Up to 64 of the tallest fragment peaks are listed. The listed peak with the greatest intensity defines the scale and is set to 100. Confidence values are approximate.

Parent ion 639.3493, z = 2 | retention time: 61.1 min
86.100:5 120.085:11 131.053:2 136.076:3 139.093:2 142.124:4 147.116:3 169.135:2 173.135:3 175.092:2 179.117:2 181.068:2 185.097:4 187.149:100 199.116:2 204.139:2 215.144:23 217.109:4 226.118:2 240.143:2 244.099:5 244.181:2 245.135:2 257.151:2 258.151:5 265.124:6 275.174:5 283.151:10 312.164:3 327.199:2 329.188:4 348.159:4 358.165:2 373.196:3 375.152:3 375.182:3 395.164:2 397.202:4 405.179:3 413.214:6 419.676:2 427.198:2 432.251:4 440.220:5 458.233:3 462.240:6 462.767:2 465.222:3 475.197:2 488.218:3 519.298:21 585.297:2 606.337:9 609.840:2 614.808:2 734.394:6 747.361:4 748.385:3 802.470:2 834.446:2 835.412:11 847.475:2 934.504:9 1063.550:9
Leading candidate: TIESLQSPFQK (0.99)
PTMs: none | Molecular formula: C57H92N14O19 | Theoretical neutral mass: 1276.6663 Da | Explained intensity: 61% | Backbone bonds with an ion: 8 of 10 | Neutral mass: 1276.684 Da
Annotation: L/I immonium (86.100) | F immonium (120.085) | y(1) (147.116) | SP internal (185.097) | a(2) (187.149) | b(2) (215.144) | PF internal (245.135) | y(2)-NH3 (258.151) | y(2) (275.174) | SLQ internal (329.188) | PFQ internal (373.196) | b(4)-H2O (413.214) | ESLQ internal (458.233) | y(4) (519.298) | y(5) (606.337) | y(6) (734.394) | y(7) (847.475) | y(8) (934.504) | y(9) (1063.550)

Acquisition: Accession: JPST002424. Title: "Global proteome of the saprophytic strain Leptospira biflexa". Sample conditions: organism: Leptospira biflexa; strain: serovar Patoc strain Patoc 1 (Paris); fraction: gel section 9. Proteins were proteolysed with trypsin. Source instrument: Q Exactive.